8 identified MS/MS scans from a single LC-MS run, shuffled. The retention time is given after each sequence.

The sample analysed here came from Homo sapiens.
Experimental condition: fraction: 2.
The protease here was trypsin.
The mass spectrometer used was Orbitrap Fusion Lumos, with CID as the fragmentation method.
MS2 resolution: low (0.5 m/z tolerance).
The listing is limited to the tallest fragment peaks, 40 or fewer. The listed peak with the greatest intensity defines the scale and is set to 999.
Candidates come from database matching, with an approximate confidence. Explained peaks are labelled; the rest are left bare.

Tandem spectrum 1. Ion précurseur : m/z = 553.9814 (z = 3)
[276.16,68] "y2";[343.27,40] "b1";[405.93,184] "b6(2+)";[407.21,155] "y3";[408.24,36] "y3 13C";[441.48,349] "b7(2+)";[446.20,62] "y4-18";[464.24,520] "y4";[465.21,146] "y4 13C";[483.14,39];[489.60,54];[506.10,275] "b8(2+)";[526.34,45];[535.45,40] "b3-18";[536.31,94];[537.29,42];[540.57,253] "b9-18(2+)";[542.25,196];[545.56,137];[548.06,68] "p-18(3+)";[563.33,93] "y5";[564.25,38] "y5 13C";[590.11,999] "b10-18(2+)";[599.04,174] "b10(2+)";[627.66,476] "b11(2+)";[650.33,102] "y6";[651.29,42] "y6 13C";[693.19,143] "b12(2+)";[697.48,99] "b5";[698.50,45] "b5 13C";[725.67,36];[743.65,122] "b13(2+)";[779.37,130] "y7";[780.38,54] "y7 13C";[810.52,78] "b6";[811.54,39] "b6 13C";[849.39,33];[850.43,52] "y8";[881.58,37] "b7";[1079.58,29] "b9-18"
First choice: (tmt)-LPLSGLAESVGMTR (prob. 99%)
RT (min): 115.4

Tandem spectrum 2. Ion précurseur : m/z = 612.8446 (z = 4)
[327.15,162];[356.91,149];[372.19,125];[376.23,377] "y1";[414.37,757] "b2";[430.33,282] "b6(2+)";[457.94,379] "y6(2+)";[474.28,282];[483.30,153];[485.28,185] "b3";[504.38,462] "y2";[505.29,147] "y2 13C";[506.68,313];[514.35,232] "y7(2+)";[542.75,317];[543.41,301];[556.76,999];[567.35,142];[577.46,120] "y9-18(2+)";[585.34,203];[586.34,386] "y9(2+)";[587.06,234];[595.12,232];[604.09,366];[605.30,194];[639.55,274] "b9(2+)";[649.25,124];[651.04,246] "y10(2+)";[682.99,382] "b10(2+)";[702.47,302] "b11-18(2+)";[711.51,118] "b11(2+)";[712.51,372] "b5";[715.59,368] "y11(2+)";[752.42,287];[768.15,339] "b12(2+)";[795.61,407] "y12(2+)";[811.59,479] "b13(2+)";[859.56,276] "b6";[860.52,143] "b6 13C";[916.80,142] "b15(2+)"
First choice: (tmt)-ALAQVFC(cam)EESGLSPLLQK(tmt) (prob. 99%)
RT (min): 138.8

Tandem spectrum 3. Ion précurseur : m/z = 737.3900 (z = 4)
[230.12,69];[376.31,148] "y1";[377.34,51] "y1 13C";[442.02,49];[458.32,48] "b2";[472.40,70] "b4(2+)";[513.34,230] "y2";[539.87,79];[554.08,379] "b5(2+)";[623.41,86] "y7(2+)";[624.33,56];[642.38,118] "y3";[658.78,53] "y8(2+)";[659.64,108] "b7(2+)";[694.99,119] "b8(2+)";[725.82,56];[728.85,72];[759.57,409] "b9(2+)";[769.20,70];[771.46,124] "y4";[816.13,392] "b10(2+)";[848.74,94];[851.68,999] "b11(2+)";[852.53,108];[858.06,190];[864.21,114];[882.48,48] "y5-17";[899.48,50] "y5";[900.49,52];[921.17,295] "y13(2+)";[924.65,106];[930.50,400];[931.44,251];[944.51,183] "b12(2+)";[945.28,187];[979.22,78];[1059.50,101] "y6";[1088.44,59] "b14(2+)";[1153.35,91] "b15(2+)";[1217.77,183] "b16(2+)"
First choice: (tmt)-EVQK(tmt)YPNAELAWC(cam)QEEHK(tmt) (prob. 99%)
RT (min): 72.1

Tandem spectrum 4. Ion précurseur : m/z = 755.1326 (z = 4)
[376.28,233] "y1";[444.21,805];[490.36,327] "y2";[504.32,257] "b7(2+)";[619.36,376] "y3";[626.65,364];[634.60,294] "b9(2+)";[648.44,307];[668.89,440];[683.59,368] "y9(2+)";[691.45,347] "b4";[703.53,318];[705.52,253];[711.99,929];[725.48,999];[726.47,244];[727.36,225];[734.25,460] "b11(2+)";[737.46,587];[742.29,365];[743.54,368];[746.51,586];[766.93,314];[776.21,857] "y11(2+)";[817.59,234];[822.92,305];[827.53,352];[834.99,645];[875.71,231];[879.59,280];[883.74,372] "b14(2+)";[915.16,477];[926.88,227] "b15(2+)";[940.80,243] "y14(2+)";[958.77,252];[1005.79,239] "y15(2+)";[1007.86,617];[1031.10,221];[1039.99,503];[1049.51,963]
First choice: (tmt)-FQSVTNTMESIQGLSSWC(cam)IENK(tmt) (prob. 99%)
RT (min): 139.9

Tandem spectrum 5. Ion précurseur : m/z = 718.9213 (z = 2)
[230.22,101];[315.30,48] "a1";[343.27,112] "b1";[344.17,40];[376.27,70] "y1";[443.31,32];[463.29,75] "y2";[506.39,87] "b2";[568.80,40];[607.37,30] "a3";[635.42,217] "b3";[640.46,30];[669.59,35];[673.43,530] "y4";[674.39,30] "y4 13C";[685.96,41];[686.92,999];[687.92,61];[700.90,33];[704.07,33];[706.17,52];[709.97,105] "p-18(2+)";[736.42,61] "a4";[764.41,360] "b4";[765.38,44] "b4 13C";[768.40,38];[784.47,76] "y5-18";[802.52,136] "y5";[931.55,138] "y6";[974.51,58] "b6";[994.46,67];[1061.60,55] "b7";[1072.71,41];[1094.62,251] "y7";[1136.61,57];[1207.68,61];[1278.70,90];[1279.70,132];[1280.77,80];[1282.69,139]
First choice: (tmt)-LYEEPLSK(tmt) (prob. 99%)
RT (min): 73.1

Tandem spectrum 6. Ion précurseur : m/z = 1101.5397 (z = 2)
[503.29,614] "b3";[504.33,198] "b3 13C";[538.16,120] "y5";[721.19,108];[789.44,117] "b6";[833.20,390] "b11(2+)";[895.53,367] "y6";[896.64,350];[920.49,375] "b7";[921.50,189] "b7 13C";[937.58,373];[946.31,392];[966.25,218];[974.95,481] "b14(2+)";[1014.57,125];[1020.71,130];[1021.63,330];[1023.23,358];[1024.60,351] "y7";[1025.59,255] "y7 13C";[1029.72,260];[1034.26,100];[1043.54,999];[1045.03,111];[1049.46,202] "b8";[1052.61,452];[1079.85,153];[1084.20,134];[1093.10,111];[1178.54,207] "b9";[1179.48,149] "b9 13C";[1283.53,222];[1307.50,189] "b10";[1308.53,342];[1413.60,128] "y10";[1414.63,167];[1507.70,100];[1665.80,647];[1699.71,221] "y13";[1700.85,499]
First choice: (tmt)-GTDSQAMEEEK(tmt)PEGHV (prob. 99%)
RT (min): 40.5

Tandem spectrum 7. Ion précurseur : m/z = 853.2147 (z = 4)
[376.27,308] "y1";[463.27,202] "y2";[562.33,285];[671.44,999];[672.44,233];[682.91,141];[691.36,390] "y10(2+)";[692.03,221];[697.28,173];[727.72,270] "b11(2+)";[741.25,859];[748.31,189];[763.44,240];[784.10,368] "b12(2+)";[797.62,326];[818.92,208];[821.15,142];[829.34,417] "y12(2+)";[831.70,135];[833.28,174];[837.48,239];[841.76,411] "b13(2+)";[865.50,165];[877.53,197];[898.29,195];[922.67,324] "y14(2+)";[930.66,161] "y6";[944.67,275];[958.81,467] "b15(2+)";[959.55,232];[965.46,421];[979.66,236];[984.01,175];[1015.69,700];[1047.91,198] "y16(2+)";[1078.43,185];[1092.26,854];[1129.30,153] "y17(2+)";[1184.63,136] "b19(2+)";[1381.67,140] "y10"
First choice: (tmt)-LVMGGPQQLYHLDAYIPLQINSHESK(tmt) (prob. 99%)
RT (min): 132.0

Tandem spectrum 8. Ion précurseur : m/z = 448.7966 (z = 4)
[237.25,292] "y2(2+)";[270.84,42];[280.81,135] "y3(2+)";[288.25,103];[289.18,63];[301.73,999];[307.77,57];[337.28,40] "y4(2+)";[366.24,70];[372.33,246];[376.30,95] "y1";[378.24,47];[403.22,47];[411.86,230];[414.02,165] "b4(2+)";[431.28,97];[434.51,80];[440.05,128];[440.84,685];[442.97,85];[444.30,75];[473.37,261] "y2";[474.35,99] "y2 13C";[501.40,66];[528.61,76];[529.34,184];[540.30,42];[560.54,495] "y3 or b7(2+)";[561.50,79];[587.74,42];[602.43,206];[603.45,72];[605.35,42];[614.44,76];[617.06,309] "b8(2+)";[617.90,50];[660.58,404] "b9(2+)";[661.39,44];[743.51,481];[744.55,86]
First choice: (tmt)-K(tmt)APAPPVLSPK(tmt) (prob. 99%)
RT (min): 63.6